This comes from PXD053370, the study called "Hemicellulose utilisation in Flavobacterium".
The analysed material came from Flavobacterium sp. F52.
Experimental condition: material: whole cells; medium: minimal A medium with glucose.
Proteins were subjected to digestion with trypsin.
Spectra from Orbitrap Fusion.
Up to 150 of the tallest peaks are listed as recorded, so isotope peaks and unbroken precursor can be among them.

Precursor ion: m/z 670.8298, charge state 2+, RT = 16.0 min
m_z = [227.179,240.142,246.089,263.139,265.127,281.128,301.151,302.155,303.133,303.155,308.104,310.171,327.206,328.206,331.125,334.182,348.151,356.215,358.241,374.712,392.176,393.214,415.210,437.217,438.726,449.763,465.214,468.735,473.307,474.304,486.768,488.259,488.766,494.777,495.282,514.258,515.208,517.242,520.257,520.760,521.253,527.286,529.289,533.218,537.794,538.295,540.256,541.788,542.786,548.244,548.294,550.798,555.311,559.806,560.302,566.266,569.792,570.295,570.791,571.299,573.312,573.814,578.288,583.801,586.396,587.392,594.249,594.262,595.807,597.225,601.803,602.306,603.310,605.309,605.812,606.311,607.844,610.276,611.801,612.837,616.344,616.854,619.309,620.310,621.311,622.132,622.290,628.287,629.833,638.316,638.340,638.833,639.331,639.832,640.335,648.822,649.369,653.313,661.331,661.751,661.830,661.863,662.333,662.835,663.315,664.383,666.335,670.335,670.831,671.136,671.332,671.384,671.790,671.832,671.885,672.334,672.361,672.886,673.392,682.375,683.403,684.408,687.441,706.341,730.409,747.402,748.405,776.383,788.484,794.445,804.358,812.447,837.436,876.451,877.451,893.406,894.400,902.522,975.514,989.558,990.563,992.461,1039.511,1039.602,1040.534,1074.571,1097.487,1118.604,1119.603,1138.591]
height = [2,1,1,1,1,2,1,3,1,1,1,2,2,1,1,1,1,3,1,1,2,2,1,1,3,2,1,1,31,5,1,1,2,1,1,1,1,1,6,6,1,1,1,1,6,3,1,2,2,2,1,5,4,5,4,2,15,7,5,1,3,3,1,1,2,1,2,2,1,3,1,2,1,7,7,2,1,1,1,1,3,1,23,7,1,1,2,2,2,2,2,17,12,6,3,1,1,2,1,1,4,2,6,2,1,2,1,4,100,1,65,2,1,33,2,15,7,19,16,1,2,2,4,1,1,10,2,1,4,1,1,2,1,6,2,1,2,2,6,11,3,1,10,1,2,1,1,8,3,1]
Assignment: MAVYEKPEM(ox)VK
Probability: 99%
Molecular formula: C59H97N13O18S2; Precursor error: -4.9 ppm; Matched intensity: 62%; Cleavages seen: 8 of 10; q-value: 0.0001; From protein: Protein involved in polysaccharide export, contains SLBB domain of the beta-grasp fold (SAMN02927916_3614, A0ABY0M359); Protein positions: 582-592; Order not shown by the fragments: P7-E8, V10-K11
Fragment matches:
* 301.151 = y5-H2O²⁺
* 302.155 = b3
* 393.214 = y3
* 437.217 = a4
* 438.726 = y7²⁺
* 465.214 = b4
* 488.259 = y8-CH4SO²⁺
* 520.257 = y8²⁺
* 520.760 = y8²⁺ M+1
* 537.794 = y9-CH4SO²⁺
* 538.295 = y9-CH4SO²⁺ M+1
* 548.244 = b9²⁺
* 555.311 = y5-CH4SO
* 566.266 = a5
* 569.792 = y9²⁺
* 570.295 = y9²⁺ M+1
* 573.312 = y10-CH4SO²⁺
* 573.814 = y10-CH4SO²⁺ M+1
* 594.262 = b5
* 605.309 = y10²⁺
* 605.812 = y10²⁺ M+1
* 606.311 = y10²⁺ M+2
* 619.309 = y5
* 620.310 = y5 M+1
* 621.311 = y5 M+2
* 638.833 = precursor-CH4SO²⁺
* 639.331 = precursor-CH4SO²⁺ M+1
* 639.832 = precursor-CH4SO²⁺ M+2
* 640.335 = precursor-CH4SO²⁺ M+3
* 661.830 = precursor-H2O²⁺
* 662.333 = precursor-H2O²⁺ M+1
* 662.835 = precursor-H2O²⁺ M+2
* 670.831 = precursor²⁺
* 671.332 = precursor²⁺ M+1
* 671.832 = precursor²⁺ M+2
* 672.334 = precursor²⁺ M+3
* 683.403 = y6-CH4SO
* 684.408 = y6-CH4SO M+1
* 747.402 = y6
* 748.405 = y6 M+1
* 812.447 = y7-CH4SO
* 876.451 = y7
* 877.451 = y7 M+1
* 975.514 = y8-CH4SO
* 1039.511 = y8
* 1074.571 = y9-CH4SO